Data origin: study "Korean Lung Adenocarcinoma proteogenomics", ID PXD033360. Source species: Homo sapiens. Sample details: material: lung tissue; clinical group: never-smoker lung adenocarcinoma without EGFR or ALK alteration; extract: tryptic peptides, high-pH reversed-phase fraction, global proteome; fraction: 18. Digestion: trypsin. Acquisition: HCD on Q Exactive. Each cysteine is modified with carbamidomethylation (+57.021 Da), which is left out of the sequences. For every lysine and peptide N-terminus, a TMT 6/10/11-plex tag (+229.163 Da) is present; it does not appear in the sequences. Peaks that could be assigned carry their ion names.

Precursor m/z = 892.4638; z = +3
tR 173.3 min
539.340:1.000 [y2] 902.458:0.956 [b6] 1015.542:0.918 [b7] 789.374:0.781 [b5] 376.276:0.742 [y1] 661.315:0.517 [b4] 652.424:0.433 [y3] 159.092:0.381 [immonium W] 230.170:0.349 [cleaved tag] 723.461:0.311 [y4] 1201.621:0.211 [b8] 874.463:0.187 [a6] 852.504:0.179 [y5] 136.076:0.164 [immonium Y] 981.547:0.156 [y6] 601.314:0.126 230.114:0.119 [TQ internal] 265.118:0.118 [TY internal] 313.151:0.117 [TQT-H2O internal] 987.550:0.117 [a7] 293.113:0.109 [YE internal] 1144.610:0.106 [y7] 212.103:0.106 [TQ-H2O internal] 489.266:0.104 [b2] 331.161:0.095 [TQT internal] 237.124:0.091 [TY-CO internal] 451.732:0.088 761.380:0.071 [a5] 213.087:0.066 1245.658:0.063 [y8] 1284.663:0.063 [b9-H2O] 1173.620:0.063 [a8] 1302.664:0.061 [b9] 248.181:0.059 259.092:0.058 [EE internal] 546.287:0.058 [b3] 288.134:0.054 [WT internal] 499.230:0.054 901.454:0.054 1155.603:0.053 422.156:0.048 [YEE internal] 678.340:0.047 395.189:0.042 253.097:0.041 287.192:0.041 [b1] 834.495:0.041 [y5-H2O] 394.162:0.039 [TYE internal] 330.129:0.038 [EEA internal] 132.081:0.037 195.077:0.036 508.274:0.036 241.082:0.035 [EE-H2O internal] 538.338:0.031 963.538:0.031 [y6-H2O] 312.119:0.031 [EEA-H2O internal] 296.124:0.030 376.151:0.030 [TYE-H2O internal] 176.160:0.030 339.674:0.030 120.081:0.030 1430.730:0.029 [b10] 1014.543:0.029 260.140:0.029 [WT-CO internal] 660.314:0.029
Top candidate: GW[+15.9949]GDQLIWTQTYEEALYK
Confidence: 0.90
Lower-ranked matches: none close
PTMs: oxidation on W2
Calculated mass: 2674.3685 Da
Precursor error: +0.4 ppm
Intensity explained: 91%
Protein match: Anterior gradient protein 2 homolog (AGR2, O95994)
Residues: 47-64
Protein's organism: Homo sapiens
Neutral mass: 2674.370 Da